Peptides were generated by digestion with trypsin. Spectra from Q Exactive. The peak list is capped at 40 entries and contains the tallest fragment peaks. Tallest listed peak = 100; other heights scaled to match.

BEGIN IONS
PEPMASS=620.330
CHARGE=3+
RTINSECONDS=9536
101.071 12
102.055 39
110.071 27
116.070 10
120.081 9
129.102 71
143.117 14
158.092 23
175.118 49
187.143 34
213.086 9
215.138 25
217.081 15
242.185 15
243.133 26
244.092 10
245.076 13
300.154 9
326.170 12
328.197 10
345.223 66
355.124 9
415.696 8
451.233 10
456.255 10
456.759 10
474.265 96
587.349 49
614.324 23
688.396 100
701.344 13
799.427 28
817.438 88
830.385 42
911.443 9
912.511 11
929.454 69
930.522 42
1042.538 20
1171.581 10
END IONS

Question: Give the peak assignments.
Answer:
y(1) 175.118
y(3) 345.223
y(4) 474.265
y(5) 587.349
y(6) 688.396
y(7) 817.438
y(8) 930.522
b(2) 242.185
b(6) 701.344
b(7) 830.385
b(7)²⁺ 415.696
b(8) 929.454
b(9) 1042.538
b(10) 1171.581
y(1)-NH3 158.092
y(3)-NH3 328.197
y(4)-H2O 456.255
y(7)-H2O 799.427
y(8)-H2O 912.511
y(8)-H2O²⁺ 456.759
b(8)-H2O 911.443
prec-H2O³⁺ 614.324
internal-TI-CO 187.143
internal-TI 215.138
internal-SE 217.081
internal-LE 243.133
internal-QD 244.092
internal-DE 245.076
internal-IEG 300.154
imm Q 101.071
imm E 102.055

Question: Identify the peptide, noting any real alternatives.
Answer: LKSEQDEVLETIEGLR (0.98)

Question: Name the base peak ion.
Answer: The peak at m/z 688.396 belongs to y(6), i.e. the last 6 residues (TIEGLR), charge 1+.

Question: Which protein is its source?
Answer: Myosin heavy chain (Q04009), residues 1491 to 1506 (other genes whose proteins hold it: 3).

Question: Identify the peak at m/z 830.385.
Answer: Peak at m/z 830.385, assigned b(7): the first 7 residues (LKSEQDE), charge 1+.